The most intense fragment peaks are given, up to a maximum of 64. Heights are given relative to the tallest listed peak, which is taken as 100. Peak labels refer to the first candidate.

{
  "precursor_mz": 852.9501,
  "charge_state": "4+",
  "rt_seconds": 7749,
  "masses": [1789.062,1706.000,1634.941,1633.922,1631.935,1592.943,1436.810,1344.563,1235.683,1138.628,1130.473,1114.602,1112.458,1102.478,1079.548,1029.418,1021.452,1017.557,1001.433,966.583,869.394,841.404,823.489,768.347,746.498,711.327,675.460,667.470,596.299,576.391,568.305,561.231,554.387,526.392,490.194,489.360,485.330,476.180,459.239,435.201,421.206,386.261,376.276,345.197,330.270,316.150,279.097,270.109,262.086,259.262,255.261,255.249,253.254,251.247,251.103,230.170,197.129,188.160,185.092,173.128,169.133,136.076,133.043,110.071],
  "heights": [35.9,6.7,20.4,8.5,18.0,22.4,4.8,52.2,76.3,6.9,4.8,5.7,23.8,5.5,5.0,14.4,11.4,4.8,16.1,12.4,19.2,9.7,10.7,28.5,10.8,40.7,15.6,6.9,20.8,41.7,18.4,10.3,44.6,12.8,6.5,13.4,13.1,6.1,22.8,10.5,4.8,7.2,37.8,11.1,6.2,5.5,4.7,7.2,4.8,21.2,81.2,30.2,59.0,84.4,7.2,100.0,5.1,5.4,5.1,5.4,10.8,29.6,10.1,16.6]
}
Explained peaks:
376.276 y1 +K(+229.16)
489.360 y2 +I
576.391 y3 +S
675.460 y4 +V
746.498 y5 +A
1138.628 y8 +GD(+57.02)Y
1235.683 y9 +P
1592.943 y10 +K(+229.16)
1789.062 y12 +PV
345.197 b1 +(+229.16)-D
459.239 b2 +N
596.299 b3 +H
711.327 b4 +D
768.347 b5 +G
869.394 b6 +T
435.201 b6²⁺
1029.418 b7 +C(+57.02)
1130.473 b8 +T
1344.563 b10 +VD
1112.458 b8-H2O
568.305 a3
841.404 a6
1001.433 a7
1102.478 a8
169.133 int. PV-CO
197.129 int. PV
251.103 int. DY-CO
262.086 int. TC(+57.02)
279.097 int. DY
316.150 int. TVD
421.206 int. YAVS
476.180 int. C(+57.02)TVD
490.194 int. PGD(+57.02)Y
554.387 int. PVK(+229.16)
561.231 int. PGD(+57.02)YA
667.470 int. LPVK(+229.16)
110.071 imm H
133.043 imm C(cam)
136.076 imm Y
230.170 cleaved tag
Top candidate: (+229.16)-DNHDGTC(+57.02)TVDYLPVK(+229.16)PGD(+57.02)YAVSIK(+229.16)
P(correct): 0.50
Could also be: none found
Observed mass: 3407.771 Da

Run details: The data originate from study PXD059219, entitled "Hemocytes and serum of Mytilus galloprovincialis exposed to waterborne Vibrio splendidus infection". The sample is from Mytilus galloprovincialis. Sample details: run type: fraction series; material: hemocytes; tmt mix: 5 control and 5 Vibrio splendidus infected pools; fraction: high pH fraction 5. For digestion, trypsin was used. The experiment used LTQ Orbitrap Elite as its mass spectrometer.